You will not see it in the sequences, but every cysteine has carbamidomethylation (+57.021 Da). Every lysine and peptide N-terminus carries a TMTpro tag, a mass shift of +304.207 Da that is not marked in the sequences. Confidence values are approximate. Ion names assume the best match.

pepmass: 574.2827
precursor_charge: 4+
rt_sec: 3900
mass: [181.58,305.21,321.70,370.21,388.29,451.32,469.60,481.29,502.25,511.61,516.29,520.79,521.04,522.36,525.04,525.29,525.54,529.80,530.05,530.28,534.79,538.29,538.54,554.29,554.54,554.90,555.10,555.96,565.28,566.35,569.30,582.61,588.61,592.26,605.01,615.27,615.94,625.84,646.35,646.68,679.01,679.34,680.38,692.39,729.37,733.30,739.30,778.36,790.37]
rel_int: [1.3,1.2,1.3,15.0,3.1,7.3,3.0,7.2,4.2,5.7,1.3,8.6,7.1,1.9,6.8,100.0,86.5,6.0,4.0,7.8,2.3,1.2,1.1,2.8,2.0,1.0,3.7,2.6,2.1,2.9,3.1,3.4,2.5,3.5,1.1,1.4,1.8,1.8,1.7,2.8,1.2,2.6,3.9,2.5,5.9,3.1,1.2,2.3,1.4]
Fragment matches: 451.32 y1, 566.35 y2, 790.37 y4, 530.28 y6(2+), 778.36 y10(2+), 370.21 b3(2+), 534.79 b6(2+), 502.25 b9(3+), 615.27 b12(3+), 692.39 y4-H3PO4, 481.29 y6-H3PO4(2+), 729.37 y10-H3PO4(2+), 569.30 b7-H3PO4(2+), 625.84 b8-H3PO4(2+), 305.21 whole tag
Peptide: RYDSIES(ph)LRGS(ph)DK
ID confidence: very high, 98%
Mods: phosphorylation on S7 and phosphorylation on S11
Theoretical neutral mass: 2293.1002 Da
Explained intensity: 19%
Bonds covered: 6 of 12
Protein: Zinc finger protein, putative (PF3D7_0308100, O77322)
Position in protein: 952-964
Observed mass: 2293.102 Da
Residues the ladder does not order: R1-D3, S4-E6, L8-R9, G10-S11

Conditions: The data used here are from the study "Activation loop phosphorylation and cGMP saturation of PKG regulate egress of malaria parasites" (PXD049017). Sample organism: Plasmodium falciparum 3D7. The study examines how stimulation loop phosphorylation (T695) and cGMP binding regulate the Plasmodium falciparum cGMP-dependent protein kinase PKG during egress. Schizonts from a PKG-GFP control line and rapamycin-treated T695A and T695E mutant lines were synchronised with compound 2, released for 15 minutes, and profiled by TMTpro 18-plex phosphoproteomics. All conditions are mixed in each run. Sample details: strain: 3D7; material: schizonts; treatment: compound 2 for 2 h then washout for 15 min; extract: phosphopeptides (SMOAC TiO2 and Fe-NTA), high pH reversed-phase fraction; tmt mix: PKG-GFP control, pkg T695A and pkg T695E lines (rapamycin treated), 3 biological x 2 technical replicates; fraction: 4. The proteins had been digested by trypsin. The mass spectrometer used was Orbitrap Eclipse, with CID as the fragmentation method.